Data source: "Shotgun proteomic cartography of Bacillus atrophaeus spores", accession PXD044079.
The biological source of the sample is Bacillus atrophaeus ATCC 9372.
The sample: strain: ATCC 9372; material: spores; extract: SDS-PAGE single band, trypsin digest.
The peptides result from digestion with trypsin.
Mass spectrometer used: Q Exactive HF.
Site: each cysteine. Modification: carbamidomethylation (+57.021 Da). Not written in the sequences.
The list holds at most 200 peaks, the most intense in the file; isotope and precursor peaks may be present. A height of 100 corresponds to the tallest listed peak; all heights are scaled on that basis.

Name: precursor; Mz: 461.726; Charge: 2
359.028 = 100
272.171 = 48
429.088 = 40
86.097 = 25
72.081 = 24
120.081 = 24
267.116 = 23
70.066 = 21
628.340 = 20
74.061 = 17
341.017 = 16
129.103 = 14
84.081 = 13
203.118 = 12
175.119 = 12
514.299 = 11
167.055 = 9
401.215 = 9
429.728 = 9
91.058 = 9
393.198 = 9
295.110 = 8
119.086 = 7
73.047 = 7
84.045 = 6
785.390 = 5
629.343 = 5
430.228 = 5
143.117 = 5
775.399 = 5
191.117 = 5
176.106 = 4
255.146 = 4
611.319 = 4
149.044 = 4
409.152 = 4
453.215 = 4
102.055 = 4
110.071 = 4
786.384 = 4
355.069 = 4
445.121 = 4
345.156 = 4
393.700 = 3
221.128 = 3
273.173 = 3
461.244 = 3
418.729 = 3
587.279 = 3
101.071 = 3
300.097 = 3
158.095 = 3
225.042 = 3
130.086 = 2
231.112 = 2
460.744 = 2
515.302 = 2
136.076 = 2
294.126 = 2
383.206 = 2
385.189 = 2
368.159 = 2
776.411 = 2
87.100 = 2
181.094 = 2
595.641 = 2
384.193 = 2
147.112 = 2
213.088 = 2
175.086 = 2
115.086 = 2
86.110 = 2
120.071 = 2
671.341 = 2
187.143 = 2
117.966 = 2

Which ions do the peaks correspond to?
175.119 = y1 | 272.171 = y2 | 401.215 = y3 | 514.299 = y4 | 628.340 = y5 | 775.399 = y6 | 295.110 = b2 | 409.152 = b3 | 158.095 = y1-NH3 | 255.146 = y2-NH3 | 383.206 = y3-H2O | 384.193 = y3-NH3 | 611.319 = y5-NH3 | 231.112 = b2-CH4SO | 345.156 = b3-CH4SO | 587.279 = b5-CH4SO | 267.116 = a2 | 429.728 = precursor-CH4SO^2 | 453.215 = precursor-NH3^2 | 70.066 = imm. P | 84.045 = imm. E-H2O | 86.097 = imm. L/I | 102.055 = imm. E | 120.081 = imm. F | 87.100 = imm. L/I M+1 | 273.173 = y2 M+1 | 430.228 = precursor-CH4SO^2 M+1 | 515.302 = y4 M+1 | 629.343 = y5 M+1

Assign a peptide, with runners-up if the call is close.
M[Oxidation]FNIEPR, 0.99

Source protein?
Phosphate acetyltransferase (eutD, A0ABM5M2B2), residues 191 to 197.